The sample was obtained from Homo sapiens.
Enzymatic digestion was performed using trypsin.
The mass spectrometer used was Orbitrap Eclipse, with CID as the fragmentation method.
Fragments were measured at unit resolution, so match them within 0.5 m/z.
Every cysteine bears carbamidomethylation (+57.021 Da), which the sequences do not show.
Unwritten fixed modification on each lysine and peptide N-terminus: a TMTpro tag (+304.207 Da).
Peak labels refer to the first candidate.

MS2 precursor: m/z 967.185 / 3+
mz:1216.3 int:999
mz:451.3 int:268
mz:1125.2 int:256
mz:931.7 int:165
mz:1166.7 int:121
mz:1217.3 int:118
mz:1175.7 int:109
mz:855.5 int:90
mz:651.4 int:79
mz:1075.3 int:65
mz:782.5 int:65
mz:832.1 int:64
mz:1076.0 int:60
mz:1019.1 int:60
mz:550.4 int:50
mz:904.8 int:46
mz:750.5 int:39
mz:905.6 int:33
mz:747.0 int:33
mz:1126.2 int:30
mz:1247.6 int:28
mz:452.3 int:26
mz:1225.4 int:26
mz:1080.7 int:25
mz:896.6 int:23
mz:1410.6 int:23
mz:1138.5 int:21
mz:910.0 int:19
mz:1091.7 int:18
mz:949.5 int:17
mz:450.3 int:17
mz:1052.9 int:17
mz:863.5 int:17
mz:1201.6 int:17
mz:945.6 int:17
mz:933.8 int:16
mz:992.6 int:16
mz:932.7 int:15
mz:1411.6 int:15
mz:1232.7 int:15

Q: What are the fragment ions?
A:
m/z 451.3: y1
m/z 550.4: y2
m/z 651.4: y3
m/z 750.5: y4
m/z 855.5: b13^2
m/z 904.8: b14^2
m/z 992.6: y6
m/z 1019.1: b16^2
m/z 1076.0: b17^2
m/z 1091.7: y7
m/z 1125.2: b18^2
m/z 1166.7: b19-18^2
m/z 1175.7: b19^2
m/z 1216.3: b20-18^2
m/z 1225.4: b20^2
m/z 1247.6: b8
m/z 1410.6: b9
m/z 1411.6: b9 isotope

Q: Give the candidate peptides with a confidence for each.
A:
1. FADDMYSLYGGNAVVELVTVK [99%]

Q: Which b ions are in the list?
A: b8, b9, b13, b14, b16, b17, b18, b19 and b20.

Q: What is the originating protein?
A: Renin receptor (ATP6AP2, O75787), residues 247 to 267.

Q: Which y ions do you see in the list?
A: y1, y2, y3, y4, y6 and y7.

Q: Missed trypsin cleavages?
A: Count: 0.